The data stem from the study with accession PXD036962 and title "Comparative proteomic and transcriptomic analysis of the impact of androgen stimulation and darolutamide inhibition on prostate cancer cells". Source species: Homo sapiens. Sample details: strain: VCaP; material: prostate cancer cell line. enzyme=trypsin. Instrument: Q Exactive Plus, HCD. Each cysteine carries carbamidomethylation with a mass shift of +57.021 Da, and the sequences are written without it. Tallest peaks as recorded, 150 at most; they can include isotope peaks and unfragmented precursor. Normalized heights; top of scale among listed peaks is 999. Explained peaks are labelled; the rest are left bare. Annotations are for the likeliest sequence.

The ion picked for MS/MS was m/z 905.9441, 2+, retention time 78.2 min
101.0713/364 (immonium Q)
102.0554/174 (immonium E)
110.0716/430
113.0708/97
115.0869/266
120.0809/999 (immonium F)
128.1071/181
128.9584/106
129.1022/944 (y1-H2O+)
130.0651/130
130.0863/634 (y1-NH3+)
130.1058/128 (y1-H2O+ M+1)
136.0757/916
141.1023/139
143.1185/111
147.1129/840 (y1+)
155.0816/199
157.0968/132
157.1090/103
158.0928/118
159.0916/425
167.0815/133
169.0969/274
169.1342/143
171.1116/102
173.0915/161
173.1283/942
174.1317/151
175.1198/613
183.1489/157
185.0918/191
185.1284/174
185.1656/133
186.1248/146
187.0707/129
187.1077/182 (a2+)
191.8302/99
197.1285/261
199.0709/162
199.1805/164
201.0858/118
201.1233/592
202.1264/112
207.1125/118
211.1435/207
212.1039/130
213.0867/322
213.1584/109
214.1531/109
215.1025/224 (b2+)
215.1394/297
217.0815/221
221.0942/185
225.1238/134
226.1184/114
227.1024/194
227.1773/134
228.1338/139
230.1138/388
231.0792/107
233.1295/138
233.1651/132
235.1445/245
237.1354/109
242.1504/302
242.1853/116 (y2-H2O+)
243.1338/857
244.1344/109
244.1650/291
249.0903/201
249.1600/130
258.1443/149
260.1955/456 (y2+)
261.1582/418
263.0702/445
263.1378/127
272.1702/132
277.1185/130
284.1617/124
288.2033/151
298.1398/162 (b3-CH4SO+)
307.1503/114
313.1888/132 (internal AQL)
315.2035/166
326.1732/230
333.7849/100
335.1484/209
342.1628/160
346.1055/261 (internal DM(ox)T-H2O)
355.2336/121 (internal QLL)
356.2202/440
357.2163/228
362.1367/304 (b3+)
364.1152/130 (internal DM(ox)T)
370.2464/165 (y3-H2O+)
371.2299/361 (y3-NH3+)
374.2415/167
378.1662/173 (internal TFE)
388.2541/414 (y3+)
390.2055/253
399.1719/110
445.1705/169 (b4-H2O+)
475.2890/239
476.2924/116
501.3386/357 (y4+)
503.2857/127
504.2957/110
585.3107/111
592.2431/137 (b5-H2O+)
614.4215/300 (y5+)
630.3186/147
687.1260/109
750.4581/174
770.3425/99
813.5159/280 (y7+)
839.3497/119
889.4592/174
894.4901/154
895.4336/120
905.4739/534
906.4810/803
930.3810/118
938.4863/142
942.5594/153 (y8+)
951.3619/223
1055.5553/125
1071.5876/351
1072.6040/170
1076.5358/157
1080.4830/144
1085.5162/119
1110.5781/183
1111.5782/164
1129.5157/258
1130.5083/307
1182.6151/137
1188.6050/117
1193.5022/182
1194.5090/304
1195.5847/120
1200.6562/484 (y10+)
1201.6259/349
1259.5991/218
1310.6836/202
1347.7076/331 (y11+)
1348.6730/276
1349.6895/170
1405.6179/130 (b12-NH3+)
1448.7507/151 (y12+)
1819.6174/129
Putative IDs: {"VDM(ox)TFEEEAQLLQLK isolated at M+1": "90%"}
PTMs: oxidation on M3
Theoretical neutral mass: 1808.8866 Da
Intensity explained: 28%
Bonds covered: 11 of 14
Protein match: Peptidyl-prolyl cis-trans isomerase FKBP8 (FKBP8, Q14318)
Position in protein: 257-271
Taxon: Homo sapiens
Neutral mass: 1809.874 Da (M+1 peak)